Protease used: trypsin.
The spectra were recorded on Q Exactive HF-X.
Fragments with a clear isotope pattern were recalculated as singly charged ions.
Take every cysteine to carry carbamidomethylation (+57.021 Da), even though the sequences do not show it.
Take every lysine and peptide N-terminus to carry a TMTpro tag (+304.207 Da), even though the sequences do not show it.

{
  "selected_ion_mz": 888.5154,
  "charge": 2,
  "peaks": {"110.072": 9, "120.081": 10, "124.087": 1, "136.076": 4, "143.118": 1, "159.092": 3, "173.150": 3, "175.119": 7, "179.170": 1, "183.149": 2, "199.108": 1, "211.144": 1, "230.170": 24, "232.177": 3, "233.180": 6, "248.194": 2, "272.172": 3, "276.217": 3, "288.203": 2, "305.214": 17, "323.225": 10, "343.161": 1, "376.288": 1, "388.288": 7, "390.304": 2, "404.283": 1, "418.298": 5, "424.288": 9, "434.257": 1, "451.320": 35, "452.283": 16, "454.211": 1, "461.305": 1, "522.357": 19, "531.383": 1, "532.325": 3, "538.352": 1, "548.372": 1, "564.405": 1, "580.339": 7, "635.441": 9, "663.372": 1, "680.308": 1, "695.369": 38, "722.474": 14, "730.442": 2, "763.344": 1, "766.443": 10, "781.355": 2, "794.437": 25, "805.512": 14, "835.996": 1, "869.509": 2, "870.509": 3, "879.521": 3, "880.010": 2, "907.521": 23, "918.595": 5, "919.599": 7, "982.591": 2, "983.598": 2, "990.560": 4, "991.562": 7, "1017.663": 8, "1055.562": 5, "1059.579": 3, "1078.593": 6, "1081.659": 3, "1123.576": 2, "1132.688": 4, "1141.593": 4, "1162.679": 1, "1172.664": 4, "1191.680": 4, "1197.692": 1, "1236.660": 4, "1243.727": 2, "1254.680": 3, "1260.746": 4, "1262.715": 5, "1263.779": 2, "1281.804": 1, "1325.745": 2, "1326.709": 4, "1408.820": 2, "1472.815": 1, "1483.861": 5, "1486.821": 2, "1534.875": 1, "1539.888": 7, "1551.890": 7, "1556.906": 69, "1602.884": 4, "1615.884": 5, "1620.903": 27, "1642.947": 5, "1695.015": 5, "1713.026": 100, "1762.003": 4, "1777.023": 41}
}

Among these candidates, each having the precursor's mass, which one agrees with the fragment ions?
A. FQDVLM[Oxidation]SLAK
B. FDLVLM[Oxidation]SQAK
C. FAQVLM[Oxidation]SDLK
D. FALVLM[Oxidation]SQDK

A = FQDVLM[Oxidation]SLAK. Tally of matched b and y ions: 14 for A, 4 for B, 3 for C and 2 for D.

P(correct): 0.99
Annotated peaks: 451.320 is y1, 522.357 is y2, 635.441 is y3, 722.474 is y4, 869.509 is y5, 982.591 is y6, 1081.659 is y7, 452.283 is b1, 580.339 is b2, 695.369 is b3, 794.437 is b4, 907.521 is b5, 1141.593 is b7, 1254.680 is b8, 805.512 is y5-CH4SO, 918.595 is y6-CH4SO, 1017.663 is y7-CH4SO, 532.325 is y7-H2O++, 1132.688 is y8-CH4SO, 1260.746 is y9-CH4SO, 990.560 is b6-CH4SO, 1123.576 is b7-H2O, 1236.660 is b8-H2O, 424.288 is a1, 766.443 is a4, 879.521 is a5, 880.010 is p-NH3++, 343.161 is internal-QDV, 120.081 is Imm-F, 305.214 is cleaved tag, 983.598 is y6 isotope